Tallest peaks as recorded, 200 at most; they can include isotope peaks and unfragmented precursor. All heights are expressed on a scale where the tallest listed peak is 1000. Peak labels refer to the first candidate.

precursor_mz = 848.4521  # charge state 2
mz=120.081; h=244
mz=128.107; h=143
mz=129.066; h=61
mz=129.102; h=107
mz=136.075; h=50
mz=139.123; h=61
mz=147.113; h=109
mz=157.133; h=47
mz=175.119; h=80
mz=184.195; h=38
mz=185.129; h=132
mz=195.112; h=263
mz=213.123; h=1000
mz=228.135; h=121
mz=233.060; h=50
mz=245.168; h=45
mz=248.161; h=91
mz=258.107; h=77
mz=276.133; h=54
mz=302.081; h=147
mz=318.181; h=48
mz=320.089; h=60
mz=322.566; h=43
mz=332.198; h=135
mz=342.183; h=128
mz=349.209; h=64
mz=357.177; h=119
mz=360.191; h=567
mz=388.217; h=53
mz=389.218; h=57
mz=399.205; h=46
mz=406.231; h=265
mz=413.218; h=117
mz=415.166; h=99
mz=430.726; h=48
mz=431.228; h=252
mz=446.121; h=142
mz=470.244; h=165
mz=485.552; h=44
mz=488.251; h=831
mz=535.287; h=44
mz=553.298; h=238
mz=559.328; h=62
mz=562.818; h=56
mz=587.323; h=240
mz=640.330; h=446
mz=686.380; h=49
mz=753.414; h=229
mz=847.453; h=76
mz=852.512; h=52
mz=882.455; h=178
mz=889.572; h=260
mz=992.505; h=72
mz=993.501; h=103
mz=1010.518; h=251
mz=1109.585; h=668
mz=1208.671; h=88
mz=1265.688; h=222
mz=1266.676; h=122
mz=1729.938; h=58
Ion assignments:
- 147.113: y1 +K
- 248.161: y2 +T
- 349.209: y3 +T
- 406.231: y4 +G
- 553.298: y5 +F
- 640.330: y6 +S
- 753.414: y7 +I
- 882.455: y8 +E
- 1010.518: y9 +Q
- 1109.585: y10 +V
- 1265.688: y12 +GV
- 213.123: b2 +[Acetyl]-LG
- 360.191: b3 +F
- 431.228: b4 +A
- 488.251: b5 +G
- 587.323: b6 +V
- 686.380: b7 +V
- 129.102: y1-H2O
- 388.217: y4-H2O
- 535.287: y5-H2O
- 992.505: y9-H2O
- 993.501: y9-NH3
- 195.112: b2-H2O
- 342.183: b3-H2O
- 413.218: b4-H2O
- 470.244: b5-H2O
- 128.107: a1
- 185.129: a2
- 332.198: a3
- 129.066: internal AG
- 228.135: internal VQ
- 258.107: internal QE
- 276.133: internal GFA
- 357.177: internal VQE
- 120.081: imm(F)
Plausible peptides: {"[Acetyl]-LGFAGVVQEISFGTTK": "85%"}
Molecular formula: C78H122N18O24
Precursor error: +1.0 ppm
Intensity explained: 81%
Bond coverage: 14 of 15
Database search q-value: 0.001
From protein: T-complex protein 1 subunit epsilon (Cct5, P80316)
Location: 353-368
Protein's organism: Mus musculus

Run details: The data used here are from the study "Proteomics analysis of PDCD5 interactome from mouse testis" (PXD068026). The origin of the sample is Mus musculus. The digestion used trypsin. MS instrument: Q Exactive Plus. Fragments with a clear isotope pattern were recalculated as singly charged ions.